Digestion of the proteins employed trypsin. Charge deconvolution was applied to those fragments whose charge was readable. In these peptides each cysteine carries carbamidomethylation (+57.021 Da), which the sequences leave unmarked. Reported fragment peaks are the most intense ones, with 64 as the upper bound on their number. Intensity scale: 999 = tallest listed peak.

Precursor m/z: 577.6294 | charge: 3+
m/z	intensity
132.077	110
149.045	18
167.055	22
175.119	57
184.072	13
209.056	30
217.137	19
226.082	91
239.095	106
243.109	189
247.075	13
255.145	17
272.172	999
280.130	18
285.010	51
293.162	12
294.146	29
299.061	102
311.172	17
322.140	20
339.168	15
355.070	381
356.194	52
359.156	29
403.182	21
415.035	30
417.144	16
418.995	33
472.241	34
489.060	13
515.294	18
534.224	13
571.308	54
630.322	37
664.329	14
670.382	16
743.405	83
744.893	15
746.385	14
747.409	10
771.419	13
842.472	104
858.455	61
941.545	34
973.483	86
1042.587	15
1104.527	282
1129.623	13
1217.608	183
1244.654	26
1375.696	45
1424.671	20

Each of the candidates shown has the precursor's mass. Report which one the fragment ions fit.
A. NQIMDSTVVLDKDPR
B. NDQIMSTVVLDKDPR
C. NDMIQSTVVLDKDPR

A.

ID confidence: 0.99
Fragment ions: 175.12 (y1), 272.17 (y2), 515.29 (y4), 630.32 (y5), 743.41 (y6), 842.47 (y7), 941.55 (y8), 1042.59 (y9), 1129.62 (y10), 1244.65 (y11), 1375.70 (y12), 744.89 (y13(2+)), 243.11 (b2), 356.19 (b3), 255.15 (y2-17), 226.08 (b2-17), 339.17 (b3-17), 664.33 (b12-17(2+)), 247.08 (int MD), 359.16 (int DKD), 403.18 (int DSTV), 472.24 (int LDKD)